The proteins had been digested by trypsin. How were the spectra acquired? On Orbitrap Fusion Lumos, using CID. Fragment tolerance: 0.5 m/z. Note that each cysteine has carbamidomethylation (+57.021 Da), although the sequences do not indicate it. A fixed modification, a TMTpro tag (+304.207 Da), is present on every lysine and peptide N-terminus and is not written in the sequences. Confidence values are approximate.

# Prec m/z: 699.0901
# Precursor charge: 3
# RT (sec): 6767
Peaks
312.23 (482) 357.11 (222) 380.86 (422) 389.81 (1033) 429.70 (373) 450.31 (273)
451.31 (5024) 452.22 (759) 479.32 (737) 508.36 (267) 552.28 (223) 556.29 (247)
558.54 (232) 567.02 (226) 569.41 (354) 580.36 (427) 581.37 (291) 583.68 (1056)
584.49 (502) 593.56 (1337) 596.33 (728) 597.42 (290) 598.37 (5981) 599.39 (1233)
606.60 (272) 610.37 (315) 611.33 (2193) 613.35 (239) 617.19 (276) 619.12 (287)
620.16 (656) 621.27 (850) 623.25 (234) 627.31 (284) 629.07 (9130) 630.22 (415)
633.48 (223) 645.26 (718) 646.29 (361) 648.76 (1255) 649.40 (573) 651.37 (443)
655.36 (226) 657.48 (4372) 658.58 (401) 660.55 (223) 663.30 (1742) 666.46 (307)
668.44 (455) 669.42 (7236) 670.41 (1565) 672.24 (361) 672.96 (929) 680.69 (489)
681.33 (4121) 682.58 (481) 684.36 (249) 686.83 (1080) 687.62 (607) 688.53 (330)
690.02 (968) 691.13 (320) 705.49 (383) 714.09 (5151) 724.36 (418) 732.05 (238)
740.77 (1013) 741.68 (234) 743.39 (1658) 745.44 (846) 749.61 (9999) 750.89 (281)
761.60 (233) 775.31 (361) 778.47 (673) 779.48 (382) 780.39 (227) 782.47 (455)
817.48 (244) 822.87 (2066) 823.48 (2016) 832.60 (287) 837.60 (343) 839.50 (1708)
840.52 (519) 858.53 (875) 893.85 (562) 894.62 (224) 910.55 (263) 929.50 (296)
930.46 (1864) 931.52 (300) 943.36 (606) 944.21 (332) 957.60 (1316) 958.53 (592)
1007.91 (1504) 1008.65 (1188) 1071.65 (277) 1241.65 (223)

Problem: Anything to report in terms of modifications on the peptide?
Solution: No, there is none to report.

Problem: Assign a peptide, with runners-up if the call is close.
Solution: GGLNVLVNNAGIAFK
Conf.: 99%

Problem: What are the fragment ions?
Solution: y1 at 451.31; y1 13C at 452.22; y2-H2O at 580.36; b9^2+ at 593.56; y2 at 598.37; y2 13C at 599.39; b10^2+ at 629.07; y3-H2O at 651.37; b11^2+ at 657.48; y3 at 669.42; y3 13C at 670.41; b12^2+ at 714.09; b5 at 745.44; b13^2+ at 749.61; b14^2+ at 822.87; y5 at 839.50; b6 at 858.53; y6 at 910.55; b7 at 957.60; b7 13C at 958.53; b8 at 1071.65

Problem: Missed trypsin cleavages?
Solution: The peptide contains none.

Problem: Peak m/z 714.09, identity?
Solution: It is b12^2+ at m/z 714.09: the first 12 residues (GGLNVLVNNAGI), charge 2+.

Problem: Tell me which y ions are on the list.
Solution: y1, y2, y3, y5 and y6.

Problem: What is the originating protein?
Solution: Carbonyl reductase [NADPH] 1 (Cbr1, P47727), residues 82 to 96 (other genes whose proteins hold it: 1).